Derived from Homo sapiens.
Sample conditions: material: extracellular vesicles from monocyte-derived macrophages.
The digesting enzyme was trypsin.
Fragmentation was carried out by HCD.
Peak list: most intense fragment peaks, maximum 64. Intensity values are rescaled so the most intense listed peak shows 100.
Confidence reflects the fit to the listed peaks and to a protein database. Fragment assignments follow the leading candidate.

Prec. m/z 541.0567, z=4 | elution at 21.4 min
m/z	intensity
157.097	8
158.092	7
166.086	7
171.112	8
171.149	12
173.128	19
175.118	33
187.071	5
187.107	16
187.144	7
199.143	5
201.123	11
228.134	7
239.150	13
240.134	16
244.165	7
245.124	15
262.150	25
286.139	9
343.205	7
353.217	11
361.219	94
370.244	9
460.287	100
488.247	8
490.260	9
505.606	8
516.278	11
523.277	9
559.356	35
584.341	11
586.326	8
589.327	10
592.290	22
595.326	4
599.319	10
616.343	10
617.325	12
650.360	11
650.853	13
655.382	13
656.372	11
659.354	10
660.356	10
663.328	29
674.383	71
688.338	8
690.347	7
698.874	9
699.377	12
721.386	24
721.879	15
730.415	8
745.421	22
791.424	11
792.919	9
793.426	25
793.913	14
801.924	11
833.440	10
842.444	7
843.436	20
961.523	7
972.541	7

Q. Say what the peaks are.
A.
- y1-NH3, 158.092
- int VA, 171.112
- int VV-CO, 171.149
- y1, 175.118
- int AD, 187.071
- int VS, 187.107
- int VV, 199.143
- int QV, 228.134
- b2-H2O, 239.150
- b2-NH3, 240.134
- y2-NH3, 245.124
- y2, 262.150
- int VAD, 286.139
- y3-H2O, 343.205
- b3-NH3, 353.217
- y3, 361.219
- b3, 370.244
- y4, 460.287
- b4-NH3, 516.278
- y5, 559.356
- b10-H2O²⁺, 586.326
- b10²⁺, 595.326
- b5-H2O, 616.343
- b5-NH3, 617.325
- b11-H2O²⁺, 650.360
- b11-NH3²⁺, 650.853
- y6-H2O, 656.372
- b11²⁺, 659.354
- y6, 674.383
- y13-H2O²⁺, 698.874
- y13-NH3²⁺, 699.377
- b6-NH3, 730.415
- y7, 745.421
- b14-H2O²⁺, 792.919
- b14²⁺, 801.924
- y9, 972.541

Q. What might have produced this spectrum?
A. QKLYTLQDKAQVADVVVSR (0.99)